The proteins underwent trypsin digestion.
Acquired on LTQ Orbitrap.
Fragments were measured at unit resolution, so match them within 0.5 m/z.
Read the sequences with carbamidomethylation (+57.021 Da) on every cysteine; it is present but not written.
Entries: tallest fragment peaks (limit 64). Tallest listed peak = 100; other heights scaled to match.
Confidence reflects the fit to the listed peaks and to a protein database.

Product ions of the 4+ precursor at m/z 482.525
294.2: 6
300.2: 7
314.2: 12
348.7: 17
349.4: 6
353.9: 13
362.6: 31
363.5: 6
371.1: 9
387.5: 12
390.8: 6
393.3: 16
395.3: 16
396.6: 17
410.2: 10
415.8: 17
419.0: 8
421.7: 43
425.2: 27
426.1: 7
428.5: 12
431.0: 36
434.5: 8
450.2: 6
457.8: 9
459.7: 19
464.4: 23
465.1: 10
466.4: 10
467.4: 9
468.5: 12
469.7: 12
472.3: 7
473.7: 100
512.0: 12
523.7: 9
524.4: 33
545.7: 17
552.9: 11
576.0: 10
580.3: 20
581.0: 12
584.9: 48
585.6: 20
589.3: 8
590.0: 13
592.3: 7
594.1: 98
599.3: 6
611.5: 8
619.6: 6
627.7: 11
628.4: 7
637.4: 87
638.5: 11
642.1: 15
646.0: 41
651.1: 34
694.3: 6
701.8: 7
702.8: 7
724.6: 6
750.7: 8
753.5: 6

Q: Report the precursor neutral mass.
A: (m/z − 1.00728) × 4 = 1926.071 Da.

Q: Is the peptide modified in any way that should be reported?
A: Yes, as follows: a heavy SILAC label on K1 and a heavy SILAC label on R16.

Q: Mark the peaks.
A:
* 294.2 = y(2)
* 314.2 = b(5)^2
* 395.3 = y(3)
* 431.0 = b(11)^3
* 524.4 = y(4)
* 589.3 = b(10)^2
* 594.1 = y(10)^2
* 637.4 = y(5)
* 638.5 = y(5)+i
* 646.0 = b(11)^2
* 651.1 = y(11)^2
* 750.7 = y(6)

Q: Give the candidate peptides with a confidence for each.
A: K[+6.0201]HLEINPDHSIIETLR[+6.0201]
Reliability: 99%